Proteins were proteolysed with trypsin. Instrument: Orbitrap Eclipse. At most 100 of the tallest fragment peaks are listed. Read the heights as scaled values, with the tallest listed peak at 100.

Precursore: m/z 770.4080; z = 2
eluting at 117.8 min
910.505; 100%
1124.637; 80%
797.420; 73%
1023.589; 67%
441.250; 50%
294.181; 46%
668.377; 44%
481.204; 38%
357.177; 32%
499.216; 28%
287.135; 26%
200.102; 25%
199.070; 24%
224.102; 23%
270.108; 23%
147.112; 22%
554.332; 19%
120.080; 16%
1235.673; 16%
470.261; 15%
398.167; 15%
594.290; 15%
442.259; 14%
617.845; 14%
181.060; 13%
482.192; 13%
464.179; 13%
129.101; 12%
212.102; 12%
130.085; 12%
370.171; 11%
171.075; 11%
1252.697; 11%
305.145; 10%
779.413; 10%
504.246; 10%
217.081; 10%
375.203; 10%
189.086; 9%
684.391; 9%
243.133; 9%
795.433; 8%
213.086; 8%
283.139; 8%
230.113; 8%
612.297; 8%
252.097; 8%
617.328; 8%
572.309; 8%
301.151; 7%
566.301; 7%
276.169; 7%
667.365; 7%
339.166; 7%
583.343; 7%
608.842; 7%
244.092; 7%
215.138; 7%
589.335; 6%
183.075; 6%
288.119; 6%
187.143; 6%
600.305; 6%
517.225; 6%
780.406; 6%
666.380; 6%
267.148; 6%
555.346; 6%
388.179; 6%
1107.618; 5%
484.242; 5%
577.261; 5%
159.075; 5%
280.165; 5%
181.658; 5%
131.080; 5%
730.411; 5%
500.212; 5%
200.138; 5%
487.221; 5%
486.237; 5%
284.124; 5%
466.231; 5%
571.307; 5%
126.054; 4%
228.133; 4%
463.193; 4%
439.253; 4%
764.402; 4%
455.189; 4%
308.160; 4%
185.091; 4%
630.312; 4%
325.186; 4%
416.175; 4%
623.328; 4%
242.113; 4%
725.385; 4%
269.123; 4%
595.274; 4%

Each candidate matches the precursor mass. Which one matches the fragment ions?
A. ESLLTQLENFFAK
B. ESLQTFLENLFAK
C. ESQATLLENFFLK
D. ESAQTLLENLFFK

D. b and y ions with a match: 2 for A, 2 for B, 11 for C and 15 for D.

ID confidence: firm
Peak labels: 910.505 (y7) | 1124.637 (y9) | 797.420 (y6) | 1023.589 (y8) | 441.250 (y3) | 294.181 (y2) | 668.377 (y5) | 357.177 (int(LEN)) | 499.216 (b5-H2O) | 287.135 (int(SAQ)) | 200.102 (int(AQ)) | 199.070 (b2-H2O) | 270.108 (b3-H2O) | 147.112 (y1) | 554.332 (y4) | 120.080 (imm. F) | 1235.673 (y10-NH3) | 470.261 (int(LLEN)) | 398.167 (b4-H2O) | 617.845 (y10-H2O^2) | 129.101 (y1-H2O) | 212.102 (int(QT-H2O)) | 130.085 (y1-NH3) | 1252.697 (y10) | 779.413 (y6-H2O) | 504.246 (int(ENLF)) | 217.081 (b2) | 375.203 (int(NLF)) | 189.086 (a2) | 243.133 (int(LE)) | 283.139 (int(AQT-H2O)) | 230.113 (int(QT)) | 612.297 (b6-H2O) | 301.151 (int(AQT)) | 276.169 (y2-H2O) | 339.166 (int(LEN-H2O)) | 244.092 (int(EN)) | 215.138 (int(TL)) | 288.119 (b3) | 187.143 (int(TL-CO)) | 517.225 (b5) | 1107.618 (y9-NH3) | 159.075 (int(SA)) | 131.080 (int(SA-CO)) | 200.138 (int(NL-CO)) | 228.133 (int(NL)) | 630.312 (b6) | 416.175 (b4) | 725.385 (b7-H2O) | 269.123 (int(SAQ-H2O))